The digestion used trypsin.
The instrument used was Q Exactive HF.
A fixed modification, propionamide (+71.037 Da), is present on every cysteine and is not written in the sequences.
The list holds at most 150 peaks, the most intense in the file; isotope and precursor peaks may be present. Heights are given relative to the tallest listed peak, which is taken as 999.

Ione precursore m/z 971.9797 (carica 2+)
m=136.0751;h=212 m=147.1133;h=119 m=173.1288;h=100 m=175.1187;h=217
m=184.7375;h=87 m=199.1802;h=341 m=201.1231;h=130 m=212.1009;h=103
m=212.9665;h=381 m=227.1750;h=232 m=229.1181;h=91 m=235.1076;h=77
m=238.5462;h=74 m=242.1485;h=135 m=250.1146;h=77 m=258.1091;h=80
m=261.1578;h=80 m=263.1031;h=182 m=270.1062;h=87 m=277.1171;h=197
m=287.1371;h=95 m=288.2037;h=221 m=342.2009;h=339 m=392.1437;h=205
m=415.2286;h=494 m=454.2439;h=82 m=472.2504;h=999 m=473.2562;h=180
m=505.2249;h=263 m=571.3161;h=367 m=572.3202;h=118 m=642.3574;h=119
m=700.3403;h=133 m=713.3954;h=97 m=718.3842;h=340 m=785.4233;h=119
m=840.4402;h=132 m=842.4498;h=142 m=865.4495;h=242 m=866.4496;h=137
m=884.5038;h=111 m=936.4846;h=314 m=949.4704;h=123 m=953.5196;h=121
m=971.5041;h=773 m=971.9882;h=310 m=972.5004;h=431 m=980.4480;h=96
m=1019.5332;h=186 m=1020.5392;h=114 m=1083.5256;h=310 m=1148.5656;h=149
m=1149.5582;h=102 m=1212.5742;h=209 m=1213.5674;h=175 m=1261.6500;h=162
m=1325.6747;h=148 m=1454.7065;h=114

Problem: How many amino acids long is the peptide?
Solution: A total of 17 residues.

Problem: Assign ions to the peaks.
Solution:
- 147.1133: y_1 +K
- 261.1578: y_2 +N
- 415.2286: y_4 +PG
- 472.2504: y_5 +G
- 571.3161: y_6 +V
- 718.3842: y_7 +F
- 865.4495: y_8 +F
- 936.4846: y_9 +A
- 1083.5256: y_10 +M(+15.99)
- 1212.5742: y_11 +E
- 1325.6747: y_12 +L
- 1454.7065: y_13 +E
- 227.1750: b_2 +LL
- 342.2009: b_3 +D
- 1019.5332: y_10-CH4SO
- 1148.5656: y_11-CH4SO
- 1261.6500: y_12-CH4SO
- 713.3954: b_6-H2O
- 199.1802: a_2
- 971.9882: precursor²⁺
- 201.1231: int(LD-CO)
- 212.1009: int(GPG)
- 229.1181: int(LD)
- 235.1076: int(DF-CO)
- 263.1031: int(DF)
- 277.1171: int(FE)
- 392.1437: int(DFE)
- 505.2249: int(LDFE)
- 473.2562: y_5 isotope
- 572.3202: y_6 isotope
- 866.4496: y_8 isotope
- 1020.5392: y_10-CH4SO isotope
- 1213.5674: y_11 isotope

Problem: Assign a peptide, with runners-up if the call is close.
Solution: LLDFELEM(+15.99)AFFVGPGNK
Match probability: 90%